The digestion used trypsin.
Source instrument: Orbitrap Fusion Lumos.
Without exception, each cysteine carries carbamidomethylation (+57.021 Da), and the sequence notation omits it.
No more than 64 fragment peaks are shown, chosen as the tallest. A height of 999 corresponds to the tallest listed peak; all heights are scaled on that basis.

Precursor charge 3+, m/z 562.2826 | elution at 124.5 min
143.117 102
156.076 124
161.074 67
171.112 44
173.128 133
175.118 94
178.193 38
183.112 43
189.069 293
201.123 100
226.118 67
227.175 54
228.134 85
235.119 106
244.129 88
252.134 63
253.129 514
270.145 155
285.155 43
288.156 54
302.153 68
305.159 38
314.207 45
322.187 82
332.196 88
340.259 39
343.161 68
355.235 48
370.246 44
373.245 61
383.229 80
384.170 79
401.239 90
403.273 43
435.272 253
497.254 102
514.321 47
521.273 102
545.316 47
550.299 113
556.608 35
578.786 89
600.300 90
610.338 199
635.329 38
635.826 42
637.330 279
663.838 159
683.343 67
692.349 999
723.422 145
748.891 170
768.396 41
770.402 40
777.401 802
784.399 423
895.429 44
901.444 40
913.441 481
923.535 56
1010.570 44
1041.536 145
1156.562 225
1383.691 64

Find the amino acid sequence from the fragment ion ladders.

The precursor's neutral mass is 1683.826 Da, given m/z 562.2826 and charge 3+.

y series, read from the C-terminus, beginning at water plus a proton (19.018):
y1 175.118: +156.100 = R
y2 322.187: +147.069 = F
y3 435.272: +113.085 = L/I
y4 550.299: +115.027 = D
y5 637.330: +87.031 = S
y6 784.399: +147.069 = F
y7 913.441: +129.042 = E
y8 1041.536: +128.095 = K
y9 1156.562: +115.026 = D
y 1383.691: +227.129 = possibly A + R, or L/I + N, or Q + V (order not shown)
From the final y ion to the full peptide (MH+): 301.14 = unidentified residues

Here is the b series, read from the N-terminus and starting from a proton (1.007):
b2 189.069: +188.062 = possibly G + M, or S + T (order not shown)
b3 302.153: +113.084 = L/I
b 901.444: +599.291 = unidentified residues

These steps get as far as {188.062}L{227.129}DKEFSDLFR, leaving the gaps open. L stands for leucine or isoleucine, which have the same mass.

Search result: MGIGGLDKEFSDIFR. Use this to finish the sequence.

188.062 = MG (calculated 188.062)
227.129 = GGL (calculated 227.127)
Calculated mass 1683.829 Da; observed 1683.826 Da.

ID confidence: 0.99
Marked peaks: 143.117 -> int GI-CO, 161.074 -> a2, 171.112 -> int GI, 175.118 -> y1, 189.069 -> b2, 228.134 -> int GIG, 244.129 -> int DK, 285.155 -> int GIGG, 302.153 -> b3, 305.159 -> y2-NH3, 322.187 -> y2, 343.161 -> int GGLD, 435.272 -> y3, 521.273 -> y8²⁺, 550.299 -> y4, 556.608 -> precursor-NH3³⁺, 578.786 -> y9²⁺, 635.329 -> y10²⁺, 635.826 -> y10²⁺ 13C, 637.330 -> y5, 663.838 -> y11²⁺, 683.343 -> y12-H2O²⁺, 692.349 -> y12²⁺, 748.891 -> y13²⁺, 768.396 -> y14-H2O²⁺, 777.401 -> y14²⁺, 784.399 -> y6, 895.429 -> y7-H2O, 901.444 -> b9, 913.441 -> y7, 1041.536 -> y8, 1156.562 -> y9, 1383.691 -> y12